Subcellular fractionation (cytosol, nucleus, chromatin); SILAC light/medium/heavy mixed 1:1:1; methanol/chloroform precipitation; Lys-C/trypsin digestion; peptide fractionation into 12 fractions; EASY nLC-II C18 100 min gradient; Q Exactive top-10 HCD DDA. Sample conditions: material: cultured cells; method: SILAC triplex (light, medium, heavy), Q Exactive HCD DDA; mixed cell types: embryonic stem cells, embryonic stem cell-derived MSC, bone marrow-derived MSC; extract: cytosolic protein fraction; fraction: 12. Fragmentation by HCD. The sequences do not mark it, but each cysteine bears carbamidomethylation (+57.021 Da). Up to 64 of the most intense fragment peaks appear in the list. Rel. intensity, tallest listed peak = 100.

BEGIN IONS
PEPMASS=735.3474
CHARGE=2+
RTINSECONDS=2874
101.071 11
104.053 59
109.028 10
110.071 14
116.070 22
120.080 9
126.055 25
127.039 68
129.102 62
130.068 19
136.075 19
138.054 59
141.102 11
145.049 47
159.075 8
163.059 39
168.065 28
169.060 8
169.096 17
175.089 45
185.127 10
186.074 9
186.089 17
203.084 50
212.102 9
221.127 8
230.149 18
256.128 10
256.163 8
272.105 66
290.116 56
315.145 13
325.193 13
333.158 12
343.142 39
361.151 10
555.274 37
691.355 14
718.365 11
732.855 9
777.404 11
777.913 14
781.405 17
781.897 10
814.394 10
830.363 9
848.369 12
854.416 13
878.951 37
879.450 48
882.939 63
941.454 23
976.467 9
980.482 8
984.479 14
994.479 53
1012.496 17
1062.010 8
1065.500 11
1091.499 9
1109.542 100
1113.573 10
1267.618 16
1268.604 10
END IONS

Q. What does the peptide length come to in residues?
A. Residue count: 15.

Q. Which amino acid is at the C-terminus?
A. Proline, i.e. P.

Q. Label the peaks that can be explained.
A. y1 +P (116.070) | y7 (691.355) | y8 +Y (854.416) | y9 +S (941.454) | y10 +A (1012.496) | y11 +P (1109.542) | y11(2+) (555.274) | y13 +SA (1267.618) | b2 +MA (203.084) | b3 +S (290.116) | b4 +A (361.151) | y10-H2O (994.479) | b3-H2O (272.105) | b4-H2O (343.142) | a2 (175.089) | a4 (333.158) | internal-AP-CO (141.102) | internal-AS (159.075) | internal-AP (169.096) | internal-TK (230.149) | internal-SAP (256.128) | imm. M (104.053) | imm. Y (136.075)

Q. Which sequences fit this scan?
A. MASAPASYGSTTTKP (confidence 0.99)